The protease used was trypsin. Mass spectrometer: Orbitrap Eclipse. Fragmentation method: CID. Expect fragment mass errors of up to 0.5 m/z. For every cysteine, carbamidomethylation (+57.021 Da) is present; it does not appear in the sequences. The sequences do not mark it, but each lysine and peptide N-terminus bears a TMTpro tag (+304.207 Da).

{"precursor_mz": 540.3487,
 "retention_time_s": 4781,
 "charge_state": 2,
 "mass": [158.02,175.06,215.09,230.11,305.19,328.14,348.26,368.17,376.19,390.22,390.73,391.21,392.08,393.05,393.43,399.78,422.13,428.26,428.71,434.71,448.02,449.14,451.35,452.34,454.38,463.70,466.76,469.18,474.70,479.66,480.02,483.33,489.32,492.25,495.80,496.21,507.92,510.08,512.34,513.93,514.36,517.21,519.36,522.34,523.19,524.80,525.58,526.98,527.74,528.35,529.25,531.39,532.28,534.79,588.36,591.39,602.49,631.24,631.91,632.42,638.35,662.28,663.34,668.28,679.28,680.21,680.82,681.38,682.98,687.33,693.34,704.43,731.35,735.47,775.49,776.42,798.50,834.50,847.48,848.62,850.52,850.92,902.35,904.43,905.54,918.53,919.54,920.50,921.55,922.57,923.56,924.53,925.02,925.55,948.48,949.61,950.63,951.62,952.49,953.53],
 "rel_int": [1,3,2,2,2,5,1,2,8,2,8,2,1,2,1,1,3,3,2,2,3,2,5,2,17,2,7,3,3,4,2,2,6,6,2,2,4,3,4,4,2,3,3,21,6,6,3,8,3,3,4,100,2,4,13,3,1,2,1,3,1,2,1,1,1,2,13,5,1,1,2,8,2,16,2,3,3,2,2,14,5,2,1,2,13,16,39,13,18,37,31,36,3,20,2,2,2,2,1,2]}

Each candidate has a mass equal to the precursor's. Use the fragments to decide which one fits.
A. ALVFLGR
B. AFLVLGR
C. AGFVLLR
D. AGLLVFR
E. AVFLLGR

Selected: A, ALVFLGR. Matching the b and y ions to the spectrum gives 10 for A, 7 for B, 5 for C, 5 for D and 7 for E.

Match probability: 99%
Identified fragments: 531.39 prec-H2O^2+ | 735.47 b4 | 848.62 b5 | 588.36 b3 | 905.54 b6 | 704.43 y6 | 376.19 b1 | 492.25 y4 | 489.32 b2 | 328.14 y3-NH3 | 175.06 y1 | 591.39 y5